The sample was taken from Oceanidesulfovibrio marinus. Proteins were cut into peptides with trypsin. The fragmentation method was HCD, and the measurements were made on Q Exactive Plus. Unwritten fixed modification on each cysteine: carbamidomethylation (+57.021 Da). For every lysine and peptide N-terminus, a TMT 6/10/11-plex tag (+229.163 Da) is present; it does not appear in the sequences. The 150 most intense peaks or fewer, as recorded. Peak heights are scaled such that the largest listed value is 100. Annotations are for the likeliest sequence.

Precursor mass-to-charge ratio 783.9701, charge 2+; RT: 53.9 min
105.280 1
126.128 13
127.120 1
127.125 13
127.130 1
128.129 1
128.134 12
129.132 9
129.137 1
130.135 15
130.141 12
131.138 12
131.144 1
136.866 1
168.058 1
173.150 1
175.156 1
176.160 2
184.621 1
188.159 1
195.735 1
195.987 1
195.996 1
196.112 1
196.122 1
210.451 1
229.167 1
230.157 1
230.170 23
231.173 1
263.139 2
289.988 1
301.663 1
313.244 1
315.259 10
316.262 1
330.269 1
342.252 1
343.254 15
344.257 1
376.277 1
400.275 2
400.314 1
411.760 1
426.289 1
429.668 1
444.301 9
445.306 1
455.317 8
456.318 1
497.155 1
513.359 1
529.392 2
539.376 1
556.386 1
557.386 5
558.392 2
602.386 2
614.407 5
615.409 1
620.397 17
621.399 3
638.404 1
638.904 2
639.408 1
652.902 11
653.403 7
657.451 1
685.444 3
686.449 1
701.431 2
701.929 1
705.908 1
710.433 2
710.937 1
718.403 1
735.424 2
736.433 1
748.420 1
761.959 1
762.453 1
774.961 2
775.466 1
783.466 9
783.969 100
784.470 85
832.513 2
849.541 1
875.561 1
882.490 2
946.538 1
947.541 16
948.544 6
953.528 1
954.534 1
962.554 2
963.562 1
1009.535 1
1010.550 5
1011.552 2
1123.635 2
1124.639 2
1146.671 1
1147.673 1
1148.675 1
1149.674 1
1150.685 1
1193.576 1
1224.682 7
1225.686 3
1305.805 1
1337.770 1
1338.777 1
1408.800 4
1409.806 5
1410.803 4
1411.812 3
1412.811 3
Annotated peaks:
precursor++	783.969
precursor++ iso1	784.470
whole tag	230.170
y3	620.397
b7	947.541
b1	343.254
reporter	130.135
reporter	127.125
reporter	126.128
reporter	131.138
reporter	128.134
reporter	130.141
b8++	652.902
a1	315.259
b2	444.301
reporter	129.132
KP internal	455.317
y9	1224.682
b8++ iso1	653.403
b7 iso1	948.544
y7	1010.550
b3	557.386
b4	614.407
b5	685.444
y9 iso1	1225.686
y3 iso1	621.399
precursor-H2O++	774.961
y4	735.424
y3-H2O	602.386
y8	1123.635
y2	263.139
y5	882.490
b6	832.513
y7 iso1	1011.552
b3 iso1	558.392
a3	529.392
y8 iso1	1124.639
b9++	701.431
b1 iso1	344.257
b2 iso1	445.306
b9++ iso1	701.929
y6	953.528
b2-H2O	426.289
y6 iso1	954.534
b3-H2O	539.376
precursor-H2O++ iso1	775.466
reporter	128.129
a5	657.451
whole tag iso1	231.173
KP internal iso1	456.318
reporter	129.137
reporter	127.120
a1 iso1	316.262
b5 iso1	686.449
reporter	127.130
y4 iso1	736.433
y4-NH3	718.403
b4 iso1	615.409
reporter	131.144
Shortlist:
- ITLGAFDKPF	0.99
Error: +2.1 ppm
Bond coverage: 9 of 9
Observed mass: 1565.926 Da
Residues the ladder does not order: none